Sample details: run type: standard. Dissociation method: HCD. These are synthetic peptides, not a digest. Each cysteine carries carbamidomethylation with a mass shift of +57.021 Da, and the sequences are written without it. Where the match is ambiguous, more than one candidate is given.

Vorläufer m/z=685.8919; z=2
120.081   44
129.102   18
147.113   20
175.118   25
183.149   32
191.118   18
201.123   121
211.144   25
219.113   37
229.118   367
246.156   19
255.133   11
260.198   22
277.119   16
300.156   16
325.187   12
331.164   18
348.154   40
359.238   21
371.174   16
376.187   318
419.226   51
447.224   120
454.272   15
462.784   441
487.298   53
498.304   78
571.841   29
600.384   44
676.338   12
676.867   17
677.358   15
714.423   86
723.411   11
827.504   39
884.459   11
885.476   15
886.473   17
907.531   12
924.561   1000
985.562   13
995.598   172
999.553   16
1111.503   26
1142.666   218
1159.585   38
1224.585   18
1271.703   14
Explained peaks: y1 +R = 175.118; y2 +A = 246.156; y3 +L = 359.238; y4 +Q = 487.298; y5 +I = 600.384; y6 +N = 714.423; y7 +L = 827.504; y8 +P = 924.561; y8++ = 462.784; y9 +A = 995.598; y9++ = 498.304; y10 +F = 1142.666; y10++ = 571.841; y11 +E = 1271.703; b2 +VE = 229.118; b3 +F = 376.187; b4 +A = 447.224; y8-NH3 = 907.531; y8-NH3++ = 454.272; a2 = 201.123; a4 = 419.226; int. PL-CO = 183.149; int. FA-CO = 191.118; int. PL = 211.144; int. FA = 219.113; int. EF = 277.119; int. PLN = 325.187; int. EFA = 348.154; Imm-F = 120.081
Peptide: VEFAPLNIQLAR [very strong, 99%]
Modified residues: none
Formula: C63H103N17O17
Precursor mass error: -1.9 ppm
Bonds covered: 11 of 11
Residues the ladder does not order: none